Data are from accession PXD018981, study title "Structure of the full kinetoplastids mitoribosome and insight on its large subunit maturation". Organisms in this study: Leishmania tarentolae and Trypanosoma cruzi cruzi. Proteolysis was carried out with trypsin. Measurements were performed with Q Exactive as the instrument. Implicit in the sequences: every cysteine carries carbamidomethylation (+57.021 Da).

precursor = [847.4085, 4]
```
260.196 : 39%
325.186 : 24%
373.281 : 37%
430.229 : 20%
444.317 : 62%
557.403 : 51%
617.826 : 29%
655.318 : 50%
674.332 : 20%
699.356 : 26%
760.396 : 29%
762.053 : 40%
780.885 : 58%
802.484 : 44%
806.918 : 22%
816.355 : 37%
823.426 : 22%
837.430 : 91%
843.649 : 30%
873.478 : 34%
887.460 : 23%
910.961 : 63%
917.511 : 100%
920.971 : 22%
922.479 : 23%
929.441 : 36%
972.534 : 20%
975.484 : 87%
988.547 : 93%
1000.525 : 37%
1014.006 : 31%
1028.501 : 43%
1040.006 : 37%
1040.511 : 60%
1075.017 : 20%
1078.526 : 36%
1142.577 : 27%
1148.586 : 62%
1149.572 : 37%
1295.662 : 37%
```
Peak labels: 260.20 (y2); 325.19 (b3-H2O); 373.28 (y3); 430.23 (b4); 444.32 (y4); 557.40 (y5); 617.83 (b11^2); 674.33 (int PHYYL); 699.36 (b12^2); 780.89 (b13^2); 802.48 (y7); 837.43 (b14^2); 910.96 (b15^2); 917.51 (y8); 972.53 (a9); 975.48 (b16^2); 988.55 (y9); 1000.53 (b9); 1040.01 (b17^2); 1040.51 (b17^2 iso1); 1148.59 (y10)
Hits:
#1 LTQSKN[Deamidated]VDIPHYYLFEECCADNMLALIK	95%
Calculated monoisotopic mass: 3385.6033 Da; Bond coverage: 17 of 27; Neutral mass: 3385.605 Da